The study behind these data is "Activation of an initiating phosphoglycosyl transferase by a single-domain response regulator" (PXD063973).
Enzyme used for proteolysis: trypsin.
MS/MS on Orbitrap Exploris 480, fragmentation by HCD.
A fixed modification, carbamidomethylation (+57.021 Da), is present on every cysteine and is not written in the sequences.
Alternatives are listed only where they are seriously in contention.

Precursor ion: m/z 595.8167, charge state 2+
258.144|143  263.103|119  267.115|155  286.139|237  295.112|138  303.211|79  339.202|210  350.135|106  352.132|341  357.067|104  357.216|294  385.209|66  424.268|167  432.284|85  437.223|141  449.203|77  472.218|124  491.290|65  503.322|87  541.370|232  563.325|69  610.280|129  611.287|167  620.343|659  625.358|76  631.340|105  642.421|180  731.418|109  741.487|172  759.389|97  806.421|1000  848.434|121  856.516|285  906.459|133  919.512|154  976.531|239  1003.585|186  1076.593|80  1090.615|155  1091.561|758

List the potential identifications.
{"VN(+0.98)GLWGMALTK": "firm, 99%"}

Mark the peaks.
806.421  y(7)
1091.561  y(10)
620.343  y(6)
357.216  a(4)
976.531  y(9)
286.139  int. N(+0.98)GL
611.287  b(6)-NH3
919.512  y(8)
472.218  int. N(+0.98)GLW
432.284  y(4)
563.325  y(5)
385.209  b(4)

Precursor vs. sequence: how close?
With a calculated m/z of 595.8155, the error comes to +1.9 ppm.